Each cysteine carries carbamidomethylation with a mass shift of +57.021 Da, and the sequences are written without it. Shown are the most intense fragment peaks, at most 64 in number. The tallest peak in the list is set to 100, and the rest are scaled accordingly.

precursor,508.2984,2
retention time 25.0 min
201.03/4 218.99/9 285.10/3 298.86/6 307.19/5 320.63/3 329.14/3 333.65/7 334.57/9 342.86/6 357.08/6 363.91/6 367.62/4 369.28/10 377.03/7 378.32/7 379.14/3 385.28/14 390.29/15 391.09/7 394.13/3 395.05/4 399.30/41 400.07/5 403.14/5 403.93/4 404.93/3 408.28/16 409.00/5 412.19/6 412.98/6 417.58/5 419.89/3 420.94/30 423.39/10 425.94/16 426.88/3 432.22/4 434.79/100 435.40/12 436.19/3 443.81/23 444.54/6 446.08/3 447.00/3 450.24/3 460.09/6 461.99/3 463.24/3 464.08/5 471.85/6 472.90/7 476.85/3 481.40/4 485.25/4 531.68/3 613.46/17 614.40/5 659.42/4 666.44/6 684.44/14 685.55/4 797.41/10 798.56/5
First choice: AERKKALAE (confident)
Formula: C43H78N14O14 | Intensity explained: 46% | Bond coverage: 7 of 8 | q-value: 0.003 | Protein match: Eukaryotic translation initiation factor 4 gamma (tif471, Q10475) | Protein's organism: Schizosaccharomyces pombe | Observed mass: 1014.582 Da
Marked peaks: {"y2+": 218.99, "y4+": 403.14, "y6+": 659.42, "y7++": 408.28, "b3+": 357.08, "b4+": 485.25, "b5+": 613.46, "b6+": 684.44, "b7+": 797.41, "b8++": 434.79, "y4-H2O+": 385.28, "b6-H2O+": 666.44, "a3+": 329.14, "b7++ or y7-H2O++": 399.30, "b5+ isotope": 614.40, "b6+ isotope": 685.55}

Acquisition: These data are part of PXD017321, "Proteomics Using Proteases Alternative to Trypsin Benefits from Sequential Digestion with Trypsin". The biological source of the sample is Schizosaccharomyces pombe OY26. Conditions of this sample: strain: oy26; material: whole cell lysate; extract: in-gel digest with GluC. Protease: Glu-C. Fragmentation by CID; spectra measured on LTQ Orbitrap Elite. MS2 resolution: low (0.5 m/z tolerance).